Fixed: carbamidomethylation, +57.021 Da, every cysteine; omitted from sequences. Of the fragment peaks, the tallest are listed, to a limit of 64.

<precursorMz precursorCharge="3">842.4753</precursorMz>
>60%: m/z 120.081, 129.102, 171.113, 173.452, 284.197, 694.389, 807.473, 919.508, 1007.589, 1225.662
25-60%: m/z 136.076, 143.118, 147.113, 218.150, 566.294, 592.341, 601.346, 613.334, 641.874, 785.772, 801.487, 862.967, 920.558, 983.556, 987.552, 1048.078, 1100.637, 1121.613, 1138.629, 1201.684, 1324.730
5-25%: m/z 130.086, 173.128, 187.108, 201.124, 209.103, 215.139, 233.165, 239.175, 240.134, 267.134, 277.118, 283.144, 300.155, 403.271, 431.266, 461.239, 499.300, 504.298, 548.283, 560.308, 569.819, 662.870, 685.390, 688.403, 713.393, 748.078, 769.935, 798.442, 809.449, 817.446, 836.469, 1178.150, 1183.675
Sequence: VALFEKLGELTVSMSIIKNSFAK, probability 0.99
Mods: none | Chemical formula: C116H193N27O33S | Monoisotopic mass: 2524.3975 Da | Mass error: +2.6 ppm | Explained intensity: 86% | Protein: Aspartate ammonia-lyase (aspA2, A0AA86E0R0) | Protein's organism: Sulfurospirillum multivorans | Measured neutral mass: 2524.404 Da
Peak annotations: 147.113 (y1), 218.150 (y2), 566.294 (y5), 694.389 (y6), 807.473 (y7), 920.558 (y8), 1007.589 (y9), 504.298 (y9 2+), 1138.629 (y10), 569.819 (y10 2+), 1225.662 (y11), 613.334 (y11 2+), 1324.730 (y12), 662.870 (y12 2+), 713.393 (y13 2+), 769.935 (y14 2+), 862.967 (y16 2+), 919.508 (y17 2+), 983.556 (y18 2+), 1048.078 (y19 2+), 1121.613 (y20 2+), 748.078 (y20 3+), 1178.150 (y21 2+), 785.772 (y21 3+), 809.449 (y22 3+), 171.113 (b2), 284.197 (b3), 431.266 (b4), 560.308 (b5), 688.403 (b6), 801.487 (b7), 987.552 (b9), 1100.637 (b10), 1201.684 (b11), 601.346 (b11 2+), 129.102 (y1-H2O), 130.086 (y1-NH3), 201.124 (y2-NH3), 548.283 (y5-H2O), 1183.675 (b11-H2O), 592.341 (b11-H2O 2+), 641.874 (b12-H2O 2+), 685.390 (b13-H2O 2+), 143.118 (a2), 403.271 (a4), 836.469 (precursor-H2O 3+), 187.108 (int. VS), 215.139 (int. LT), 277.118 (int. FE), 300.155 (int. LGE), 461.239 (int. ALFE), 120.081 (Imm-F)

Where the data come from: The study's record names Sulfurospirillum multivorans and Sulfurospirillum cavolei NBRC 109482. Sample conditions: material: cells; extract: crude extract, short SDS gel cleanup. Digestion was done with trypsin. MS2 spectra: HCD, acquired on Orbitrap Fusion.